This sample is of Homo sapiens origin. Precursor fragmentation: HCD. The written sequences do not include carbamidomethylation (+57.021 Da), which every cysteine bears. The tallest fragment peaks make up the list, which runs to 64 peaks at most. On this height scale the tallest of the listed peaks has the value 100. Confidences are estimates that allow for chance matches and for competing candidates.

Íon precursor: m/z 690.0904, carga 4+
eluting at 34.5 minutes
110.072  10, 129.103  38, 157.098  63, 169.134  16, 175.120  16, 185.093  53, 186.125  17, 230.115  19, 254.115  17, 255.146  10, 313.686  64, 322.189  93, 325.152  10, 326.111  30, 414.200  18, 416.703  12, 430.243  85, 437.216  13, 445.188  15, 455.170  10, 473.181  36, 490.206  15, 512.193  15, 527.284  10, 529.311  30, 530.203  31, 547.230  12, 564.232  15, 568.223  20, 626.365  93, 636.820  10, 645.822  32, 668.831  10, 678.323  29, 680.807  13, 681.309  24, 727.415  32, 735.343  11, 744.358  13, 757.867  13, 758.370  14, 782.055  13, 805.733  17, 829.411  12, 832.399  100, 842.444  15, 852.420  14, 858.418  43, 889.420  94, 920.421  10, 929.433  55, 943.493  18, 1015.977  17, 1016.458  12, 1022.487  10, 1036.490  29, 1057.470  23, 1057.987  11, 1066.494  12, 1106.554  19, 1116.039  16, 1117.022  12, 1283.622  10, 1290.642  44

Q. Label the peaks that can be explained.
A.
y1	175.120
y4	430.243
y5	529.311
y6	626.365
y6(2+)	313.686
y7	727.415
y8	842.444
y9	943.493
y10	1106.554
y12	1290.642
y12(2+)	645.822
y14(2+)	757.867
y17(2+)	929.433
y21(2+)	1116.039
y21(3+)	744.358
y22(3+)	782.055
y23(3+)	805.733
y24(3+)	829.411
y25(3+)	858.418
b2	185.093
b5	414.200
b6	527.284
b20(2+)	1015.977
b21(2+)	1066.494
y2-17	255.146
y12-18(2+)	636.820
y17-18(2+)	920.421
b3-18	254.115
b4-18	325.152
b21-18(2+)	1057.470
b21-17(2+)	1057.987
a2	157.098
int GK	186.125
int SAA	230.115
int PSYTD	564.232
int PMDSH	568.223
Imm-H	110.072
y14(2+) isotope	758.370

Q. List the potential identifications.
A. SPSAALSTGKPMDSHPSYTDTPVSAPR 0.99

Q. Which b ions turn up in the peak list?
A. b2, b5, b6, b20 and b21.

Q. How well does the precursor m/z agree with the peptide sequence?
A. Expected m/z 690.0842; deviation +9.0 ppm.